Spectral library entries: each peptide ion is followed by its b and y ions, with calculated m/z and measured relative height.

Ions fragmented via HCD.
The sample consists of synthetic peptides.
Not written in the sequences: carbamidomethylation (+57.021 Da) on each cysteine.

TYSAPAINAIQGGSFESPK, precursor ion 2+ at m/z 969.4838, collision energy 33
147.113	17	y1
244.166	42	y2
265.118	69	b2
331.198	42	y3
352.150	34	b3
423.187	7	b4
460.240	6	y4
591.277	8	b6
607.309	14	y5
694.341	10	y6
751.362	26	y7
758.394	23	y15^2
808.384	75	y8
936.442	71	y9
1049.526	57	y10
1120.563	45	y11
1234.606	100	y12
1347.690	32	y13
1418.727	18	y14
1515.780	93	y15
1673.849	8	y17

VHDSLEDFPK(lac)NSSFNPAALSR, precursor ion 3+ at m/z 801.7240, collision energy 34
175.119	66	y1
237.135	42	b2
262.151	22	y2
307.685	10	y6^2
352.162	13	b3
375.235	20	y3
439.194	10	b4
446.272	14	y4
517.309	25	y5
552.278	19	b5
614.362	100	y6
681.320	23	b6
728.405	50	y7
730.878	21	y13^2
796.347	58	b7
875.473	39	y8
943.416	99	b8
962.505	42	y9
979.450	29	b17^2
1040.468	9	b9
1049.537	51	y10
1163.580	92	y11
1240.584	14	b10
1363.696	20	y12
1460.749	8	y13

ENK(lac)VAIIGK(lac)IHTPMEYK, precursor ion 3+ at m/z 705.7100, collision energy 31
147.113	100	y1
244.093	23	b2
310.176	94	y2
444.209	78	b3
509.755	13	y8^2
543.277	13	b4
549.314	2	b9^2
570.259	20	y4
609.813	24	y9^2
614.314	2	b5
638.324	59	y10^2
667.312	84	y5
694.866	60	y11^2
727.398	1	b6
751.408	33	y12^2
768.360	39	y6
786.926	62	y13^2
836.461	59	y14^2
905.419	46	y7
936.519	3	y15^2
1018.503	49	y8
1218.619	2	y9
1275.640	47	y10
1388.724	12	y11
1545.864	4	b13

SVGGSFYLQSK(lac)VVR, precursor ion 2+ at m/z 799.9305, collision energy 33
175.119	35	y1
187.108	24	b2
244.129	6	b3
274.187	11	y2
301.151	4	b4
373.256	11	y3
388.183	3	b5
573.372	12	y4
660.404	51	y5
712.875	9	b13^2
788.462	74	y6
901.547	100	y7
1064.610	86	y8
1211.678	42	y9
1298.710	17	y10
1355.732	9	y11
1412.753	69	y12

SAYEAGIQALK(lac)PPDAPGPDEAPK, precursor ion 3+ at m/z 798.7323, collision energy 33
147.113	23	y1
159.076	9	b2
244.166	32	y2
315.203	5	y3
322.140	7	b3
357.177	5	y7^2
405.703	6	y8^2
444.245	10	y4
522.219	4	b5
547.262	12	y11^2
579.241	10	b6
595.788	84	y12^2
656.325	5	y6
692.325	8	b7
713.346	12	y7
810.399	43	y8
881.436	25	y9
891.421	18	b9
996.463	13	y10
1004.505	6	b10
1093.516	26	y11
1190.569	100	y12

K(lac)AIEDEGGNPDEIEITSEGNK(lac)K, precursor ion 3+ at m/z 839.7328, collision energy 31
147.113	26	y1
193.126	1	b3^2
272.160	75	b2
347.229	8	y2
385.245	41	b3
408.193	2	b7^2
461.272	17	y3
474.753	2	y8^2
493.725	1	b9^2
514.287	10	b4
518.293	37	y4
595.817	1	y10^2
647.336	24	y5
720.828	6	b13^2
734.368	49	y6
758.357	21	b6
766.378	10	y13^2
785.349	2	b14^2
815.378	1	b7
823.399	3	y14^2
835.416	100	y7
872.400	12	b8
880.421	9	y16^2
892.415	2	b16^2
944.942	1	y17^2
948.500	66	y8
986.443	66	b9
1002.456	6	y18^2
1028.963	4	b19^2
1077.542	66	y9
1083.495	2	b10
1123.519	14	y20^2
1190.626	11	y10
1198.522	8	b11
1327.565	17	b12
1434.696	3	y12
1440.649	5	b13
1531.749	2	y13
1569.692	4	b14

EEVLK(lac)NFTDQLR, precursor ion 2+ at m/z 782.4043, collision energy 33
175.119	45	y1
259.092	55	b2
288.203	16	y2
358.161	24	b3
393.206	2	b6^2
416.262	27	y3
471.245	4	b4
531.289	31	y4
632.336	24	y5
779.405	29	y6
893.448	100	y7
1093.564	74	y8
1206.648	42	y9
1276.606	2	b10
1305.716	11	y10

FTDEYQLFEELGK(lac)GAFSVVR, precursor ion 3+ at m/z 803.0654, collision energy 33
175.119	19	y1
249.123	7	b2
274.187	9	y2
364.150	3	b3
373.256	6	y3
460.288	20	y4
468.269	5	y8^2
493.193	7	b4
607.356	24	y5
656.256	5	b5
678.393	18	y6
735.415	100	y7
784.315	7	b6
897.399	12	b7
935.531	21	y8
992.552	65	y9
1044.467	5	b8
1105.636	13	y10
1173.510	4	b9
1234.679	6	y11
1302.552	4	b10
1363.722	5	y12
1415.637	1	b11
1472.658	1	b12
1510.790	2	y13

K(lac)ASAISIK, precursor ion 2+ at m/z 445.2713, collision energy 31
147.113	59	y1
260.197	13	y2
272.160	40	b2
315.676	1	b6^2
347.229	31	y3
359.193	23	b3
372.219	1	b7^2
460.313	18	y4
531.350	9	y5
543.314	6	b5
618.382	100	y6
630.346	2	b6
689.419	74	y7
743.430	1	b7

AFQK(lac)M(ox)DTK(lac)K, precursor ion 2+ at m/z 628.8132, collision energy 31
147.113	70	y1
219.113	72	b2
282.155	4	y4^2
347.171	31	b3
347.229	32	y2
448.277	33	y3
455.702	2	b7^2
455.731	5	y6^2
519.760	23	y7^2
547.287	13	b4
563.304	52	y4
593.295	19	y8^2
694.323	2	b5
710.339	62	y5
809.350	1	b6
910.455	100	y6
1038.514	46	y7
1110.514	1	b8
1185.582	2	y8

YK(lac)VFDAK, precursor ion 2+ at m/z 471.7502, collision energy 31
147.113	45	y1
218.150	100	y2
290.160	2	y5^2
333.177	31	y3
363.179	2	b5^2
364.187	57	b2
390.219	4	y6^2
463.255	24	b3
480.245	28	y4
579.314	80	y5
725.350	5	b5
779.430	32	y6